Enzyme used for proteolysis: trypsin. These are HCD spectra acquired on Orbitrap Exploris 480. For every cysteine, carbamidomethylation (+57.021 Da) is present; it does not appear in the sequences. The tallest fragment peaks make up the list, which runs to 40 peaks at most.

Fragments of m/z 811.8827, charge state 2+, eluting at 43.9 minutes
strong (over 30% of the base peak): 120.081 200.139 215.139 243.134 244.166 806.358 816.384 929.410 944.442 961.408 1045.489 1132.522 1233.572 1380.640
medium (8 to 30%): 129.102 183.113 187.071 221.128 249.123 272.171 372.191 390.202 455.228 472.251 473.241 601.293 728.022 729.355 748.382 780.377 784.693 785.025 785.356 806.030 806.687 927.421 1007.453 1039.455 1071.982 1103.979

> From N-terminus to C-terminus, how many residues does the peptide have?
14 residues in total.

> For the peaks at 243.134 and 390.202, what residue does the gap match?
gap=147.068; residue=phenylalanine (F); residue mass=147.068

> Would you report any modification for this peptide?
No modification to report.

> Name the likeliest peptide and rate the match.
EIFTSTQSQENNPK
Estimated probability: 0.99
Runners-up: n/a

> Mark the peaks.
244.17 = y2 +PK | 472.25 = y4 +NN | 601.29 = y5 +E | 729.36 = y6 +Q | 816.38 = y7 +S | 944.44 = y8 +Q | 1045.49 = y9 +T | 1132.52 = y10 +S | 1233.57 = y11 +T | 1380.64 = y12 +F | 243.13 = b2 +EI | 390.20 = b3 +F | 129.10 = y1-H2O | 455.23 = y4-NH3 | 927.42 = y8-NH3 | 372.19 = b3-H2O | 473.24 = b4-H2O | 215.14 = a2 | 221.13 = int(FT-CO) | 249.12 = int(FT) | 120.08 = imm(F)